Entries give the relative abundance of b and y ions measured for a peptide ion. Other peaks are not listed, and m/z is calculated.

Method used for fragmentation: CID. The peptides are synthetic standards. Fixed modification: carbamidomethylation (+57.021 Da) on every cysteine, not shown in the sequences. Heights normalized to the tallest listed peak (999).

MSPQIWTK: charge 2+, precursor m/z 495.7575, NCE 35
219.080 100 b2
386.721 999 y6 2+
430.237 30 y7 2+
434.240 20 y3
547.324 20 y4
557.275 20 b5
743.354 20 b6
772.435 350 y6
844.402 10 b7
859.467 60 y7

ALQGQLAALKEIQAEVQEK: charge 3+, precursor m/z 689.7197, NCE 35
276.155 20 y2
313.187 50 b3
370.208 20 b4
404.214 30 y3
416.214 40 y7 2+
472.756 30 y8 2+
498.267 50 b5
503.282 60 y4
537.277 20 y9 2+
562.327 190 b11 2+
601.325 150 y10 2+
611.351 90 b6
618.869 110 b12 2+
632.325 100 y5
657.867 140 y11 2+
682.388 30 b7
703.362 170 y6
718.417 100 b14 2+
728.904 280 y13 2+
753.425 50 b8
782.938 100 b15 2+
785.446 240 y14 2+
831.421 310 y7
832.473 170 b16 2+
849.475 150 y15 2+
866.509 90 b9
877.986 999 y16 2+
896.502 50 b17 2+
942.015 849 y17 2+
944.505 50 y8
961.023 50 b18 2+
994.604 20 b10
1073.547 40 y9
1123.647 90 b11
1236.731 40 b12

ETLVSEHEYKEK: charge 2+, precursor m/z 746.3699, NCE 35
276.155 143 y2
344.182 143 b3
404.250 143 y3
525.249 143 y8 2+
567.314 285 y4
574.783 143 y9 2+
631.325 285 y10 2+
659.325 357 b6
673.317 428 b11 2+
681.849 357 y11 2+
696.356 357 y5
833.415 500 y6
925.426 285 b8
962.458 214 y7
1049.490 999 y8
1088.490 214 b9
1148.558 214 y9
1216.584 143 b10

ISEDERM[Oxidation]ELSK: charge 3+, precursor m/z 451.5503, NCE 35
201.123 90 b2
312.157 10 y5 2+
347.229 20 y3
390.208 20 y6 2+
445.193 150 b4
454.729 10 y7 2+
512.242 80 y8 2+
576.764 450 y9 2+
620.280 999 y10 2+

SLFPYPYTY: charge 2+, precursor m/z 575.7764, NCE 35
182.081 310 y1
201.123 80 b2
283.129 80 y2
348.192 150 b3
445.245 50 b4
446.192 30 y3
543.245 689 y4
608.308 500 b5
705.361 20 b6
706.308 70 y5
803.361 280 y6
868.424 100 b7
950.429 50 y7
969.472 999 b8

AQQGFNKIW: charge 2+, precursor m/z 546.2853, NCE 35
205.097 428 y1
318.181 214 y2
385.183 214 b4
444.240 214 b8 2+
764.409 143 y6
774.389 143 b7
887.473 999 b8
892.468 143 y7

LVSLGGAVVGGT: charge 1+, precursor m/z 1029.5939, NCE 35
333.177 11 y4
432.245 11 y5
470.297 42 b5
503.282 11 y6
527.319 11 b6
560.304 42 y7
598.356 202 b7
617.325 106 y8
697.424 755 b8
730.409 117 y9
796.493 999 b9
817.441 383 y10
853.514 457 b10
910.536 723 b11
916.510 11 y11

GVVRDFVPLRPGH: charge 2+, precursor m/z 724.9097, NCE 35
310.151 91 y3
412.267 91 b4
527.294 636 b5
570.338 999 b10 2+
647.375 272 b12 2+
676.389 636 y6
696.399 272 y12 2+
773.430 454 b7
775.457 91 y7
922.526 454 y8
983.567 91 b9
1037.553 272 y9